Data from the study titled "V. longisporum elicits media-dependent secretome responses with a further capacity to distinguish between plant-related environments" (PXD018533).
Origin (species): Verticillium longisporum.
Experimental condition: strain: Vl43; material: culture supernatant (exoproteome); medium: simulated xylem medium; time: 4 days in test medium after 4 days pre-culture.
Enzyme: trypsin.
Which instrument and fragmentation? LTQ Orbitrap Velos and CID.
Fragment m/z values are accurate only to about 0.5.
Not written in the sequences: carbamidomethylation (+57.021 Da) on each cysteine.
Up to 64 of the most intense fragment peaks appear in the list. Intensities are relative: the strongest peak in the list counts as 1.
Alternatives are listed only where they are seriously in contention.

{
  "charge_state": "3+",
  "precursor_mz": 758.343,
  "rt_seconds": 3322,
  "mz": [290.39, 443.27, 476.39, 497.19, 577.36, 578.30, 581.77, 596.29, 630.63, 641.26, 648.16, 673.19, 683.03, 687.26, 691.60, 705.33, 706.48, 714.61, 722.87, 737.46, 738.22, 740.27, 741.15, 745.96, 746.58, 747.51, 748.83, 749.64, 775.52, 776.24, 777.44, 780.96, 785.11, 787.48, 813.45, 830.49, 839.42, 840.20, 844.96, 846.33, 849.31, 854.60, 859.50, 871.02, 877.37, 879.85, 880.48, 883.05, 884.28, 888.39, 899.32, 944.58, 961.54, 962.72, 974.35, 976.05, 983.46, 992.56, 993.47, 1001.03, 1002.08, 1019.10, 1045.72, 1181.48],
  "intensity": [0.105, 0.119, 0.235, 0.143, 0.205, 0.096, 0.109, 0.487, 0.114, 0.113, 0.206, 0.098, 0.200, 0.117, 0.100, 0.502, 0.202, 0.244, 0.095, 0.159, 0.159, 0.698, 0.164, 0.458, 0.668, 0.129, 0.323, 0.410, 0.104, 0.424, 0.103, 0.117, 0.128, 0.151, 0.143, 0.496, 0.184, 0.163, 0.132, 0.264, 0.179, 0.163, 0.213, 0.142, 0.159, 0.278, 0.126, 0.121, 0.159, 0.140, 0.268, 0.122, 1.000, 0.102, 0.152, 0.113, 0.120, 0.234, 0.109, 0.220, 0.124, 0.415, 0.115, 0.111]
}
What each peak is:
y3 +WDR 476.39
y4 +T 577.36
y5 +A 648.16
y6 +G 705.33
y7 +A 776.24
y8 +T 877.37
y12²⁺ 641.26
y13²⁺ +F 714.61
y15²⁺ +SY 839.42
b4 497.19
b5 +V 596.29
b7 +SY 846.33
b10 +FTS 1181.48
b13²⁺ +SQT 749.64
b14²⁺ +A 785.11
b15²⁺ +G 813.45
b17²⁺ +AT 899.32
b18²⁺ +W 992.56
y6-H2O 687.26
y15-H2O²⁺ 830.49
y17-H2O²⁺ 961.54
y18-H2O²⁺ 1019.10
b13-H2O²⁺ 740.27
y4 isotope 578.30
y6 isotope 706.48
y7 isotope 777.44
Top candidate: FADYVSYFTSSQTAGATWDR (confidence 99%)
Modified residues: none
Formula: C103H141N25O34
Monoisotopic mass: 2272.0073 Da
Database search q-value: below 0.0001
Neutral mass: 2272.007 Da